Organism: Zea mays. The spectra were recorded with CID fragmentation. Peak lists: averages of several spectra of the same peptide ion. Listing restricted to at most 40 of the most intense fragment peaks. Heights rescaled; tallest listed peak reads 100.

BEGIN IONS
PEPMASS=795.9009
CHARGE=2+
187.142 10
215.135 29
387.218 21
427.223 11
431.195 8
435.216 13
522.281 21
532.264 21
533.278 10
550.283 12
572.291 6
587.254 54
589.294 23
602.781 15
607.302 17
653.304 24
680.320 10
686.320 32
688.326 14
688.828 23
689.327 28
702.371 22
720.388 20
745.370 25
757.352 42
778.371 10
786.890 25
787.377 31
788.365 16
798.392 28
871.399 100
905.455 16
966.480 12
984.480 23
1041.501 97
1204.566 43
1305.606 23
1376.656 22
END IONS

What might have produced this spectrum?
- TLATYGINAVC[Carbamidomethyl]THLG, 99%

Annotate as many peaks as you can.
871.40 y8; 1041.50 y10; 587.25 y5; 1204.57 y11; 757.35 y7; 686.32 y6; 787.38 p-NH3++; 215.14 b2; 689.33 y13++ 13C; 786.89 p-H2O++; 745.37 y14++; 653.30 y12++; 984.48 y9; 589.29 b6-H2O; 688.83 y13++; 1305.61 y12; 702.37 b7-H2O; 1376.66 y13; 387.22 b4; 532.26 b5-H2O; 522.28 a5; 720.39 b7; 607.30 b6; 905.46 b9; 602.78 y11++; 435.22 TYGI internal; 966.48 y9-H2O; 550.28 b5; 427.22 y4; 680.32 y13-NH3++; 187.14 a2

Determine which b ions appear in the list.
b2, b4, b5, b6, b7 and b9.

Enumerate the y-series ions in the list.
y4, y5, y6, y7, y8, y9, y10, y11, y12, y13 and y14.